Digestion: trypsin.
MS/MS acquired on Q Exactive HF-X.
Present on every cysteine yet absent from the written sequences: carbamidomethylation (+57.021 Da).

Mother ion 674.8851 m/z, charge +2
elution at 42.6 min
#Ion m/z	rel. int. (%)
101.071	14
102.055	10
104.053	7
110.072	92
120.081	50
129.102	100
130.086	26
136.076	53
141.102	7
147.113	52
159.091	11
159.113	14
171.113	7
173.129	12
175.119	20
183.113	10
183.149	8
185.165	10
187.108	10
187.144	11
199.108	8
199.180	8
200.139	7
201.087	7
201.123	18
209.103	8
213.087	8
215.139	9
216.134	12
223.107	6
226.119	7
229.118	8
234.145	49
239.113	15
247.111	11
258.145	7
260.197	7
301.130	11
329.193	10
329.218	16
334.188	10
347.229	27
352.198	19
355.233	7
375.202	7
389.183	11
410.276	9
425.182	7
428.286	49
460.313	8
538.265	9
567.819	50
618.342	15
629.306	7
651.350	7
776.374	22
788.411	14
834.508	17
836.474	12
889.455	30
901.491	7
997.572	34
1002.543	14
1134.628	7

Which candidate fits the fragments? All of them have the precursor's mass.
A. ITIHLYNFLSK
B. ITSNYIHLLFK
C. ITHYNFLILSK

C fits best. The b and y ions that match come to 8 for A, 5 for B and 15 for C.

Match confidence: 0.99
Fragment annotation: 129.10 = y1-H2O; 110.07 = imm(H); 136.08 = imm(Y); 147.11 = y1; 120.08 = imm(F); 567.82 = y9^2; 234.15 = y2; 997.57 = y8; 889.46 = b7; 347.23 = y3; 130.09 = y1-NH3; 776.37 = b6; 352.20 = b3; 201.12 = internal-LS; 834.51 = y7; 329.22 = y3-H2O; 239.11 = internal-TH; 618.34 = y10^2; 1002.54 = b8; 173.13 = internal-LS-CO; 216.13 = y2-H2O; 187.14 = a2; 301.13 = internal-HY; 183.11 = internal-LS-H2O; 334.19 = b3-H2O; 215.14 = b2; 538.27 = internal-YNFL; 460.31 = y4; 425.18 = internal-YNF; 1134.63 = y9; 375.20 = internal-NFL; 629.31 = b5